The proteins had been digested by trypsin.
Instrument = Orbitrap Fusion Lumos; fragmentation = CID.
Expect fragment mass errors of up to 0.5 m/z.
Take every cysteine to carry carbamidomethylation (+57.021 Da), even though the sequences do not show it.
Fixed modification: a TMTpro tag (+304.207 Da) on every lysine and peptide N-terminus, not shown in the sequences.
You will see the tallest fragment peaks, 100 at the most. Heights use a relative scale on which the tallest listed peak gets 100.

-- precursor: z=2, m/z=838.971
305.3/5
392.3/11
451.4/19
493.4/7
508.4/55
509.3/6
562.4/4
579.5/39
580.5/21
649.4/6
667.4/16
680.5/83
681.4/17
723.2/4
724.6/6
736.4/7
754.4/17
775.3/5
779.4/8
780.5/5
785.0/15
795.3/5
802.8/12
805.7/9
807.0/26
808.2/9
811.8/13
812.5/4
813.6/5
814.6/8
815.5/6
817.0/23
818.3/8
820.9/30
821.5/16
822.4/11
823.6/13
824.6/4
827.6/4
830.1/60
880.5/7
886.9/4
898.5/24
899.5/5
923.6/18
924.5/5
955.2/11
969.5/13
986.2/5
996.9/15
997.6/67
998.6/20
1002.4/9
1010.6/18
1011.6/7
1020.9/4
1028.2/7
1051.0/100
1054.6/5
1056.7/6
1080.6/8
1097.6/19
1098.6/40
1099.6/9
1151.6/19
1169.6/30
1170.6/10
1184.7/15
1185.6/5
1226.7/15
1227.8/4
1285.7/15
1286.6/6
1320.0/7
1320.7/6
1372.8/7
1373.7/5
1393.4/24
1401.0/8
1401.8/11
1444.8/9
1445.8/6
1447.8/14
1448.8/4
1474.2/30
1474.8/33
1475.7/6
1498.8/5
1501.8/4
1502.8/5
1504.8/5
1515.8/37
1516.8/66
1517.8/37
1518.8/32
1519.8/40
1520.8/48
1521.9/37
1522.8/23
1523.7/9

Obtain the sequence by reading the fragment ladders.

Precursor neutral mass is 1675.927 Da (m/z 838.971, charge state 2+).

y series, C-terminal residue first, counted from water plus a proton (19.018):
y1 451.4: +432.4 = K(+304.21)
y2 508.4: +57.0 = G
y3 579.5: +71.1 = A
y4 680.5: +101.0 = T
y5 779.4: +98.9 = V
y7 923.6: +144.2 = tentatively G + S, order unknown
y8 1010.6: +87.0 = S
y9 1097.6: +87.0 = S
y10 1184.7: +87.1 = S
y11 1285.7: +101.0 = T
Beyond the last y ion, up to the whole peptide (MH+): 391.2 = S with the terminal +304.21

b series, reading in from the N-terminus, initial value a proton (1.007):
b1 392.3: +391.3 = S with the terminal +304.21
b2 493.4: +101.1 = T
b4 667.4: +174.0 = maybe S + S
b5 754.4: +87.0 = S
b7 898.5: +144.1 = tentatively G + S, order unknown
b8 997.6: +99.1 = V
b9 1098.6: +101.0 = T
b10 1169.6: +71.0 = A
b11 1226.7: +57.1 = G
MH+ - H2O - last b ion: 432.2 = K(+304.21)

The steps fix STSSS<144.1>VTAGK, where a mass stands for residues that they leave open.

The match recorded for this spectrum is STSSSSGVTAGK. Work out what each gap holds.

SG accounts for the 144.1 gap (calc. 144.053).
The whole peptide comes to 1675.924 Da, against 1675.927 measured.

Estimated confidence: very strong
Fragment annotation: 451.4 y1, 508.4 y2, 579.5 y3, 680.5 y4, 779.4 y5, 923.6 y7, 1010.6 y8, 1097.6 y9, 1184.7 y10, 1285.7 y11, 392.3 b1, 493.4 b2, 667.4 b4, 754.4 b5, 898.5 b7, 997.6 b8, 1098.6 b9, 1169.6 b10, 1226.7 b11, 562.4 b3-18, 649.4 b4-18, 736.4 b5-18, 880.5 b7-18, 1151.6 b10-18, 813.6 a6, 969.5 a8, 830.1 prec-18^2, 509.3 y2 13C, 681.4 y4 13C, 780.5 y5 13C, 899.5 b7 13C, 924.5 y7 13C, 998.6 b8 13C, 1011.6 y8 13C, 1099.6 b9 13C, 1170.6 b10 13C, 1185.6 y10 13C, 1227.8 b11 13C, 1286.6 y11 13C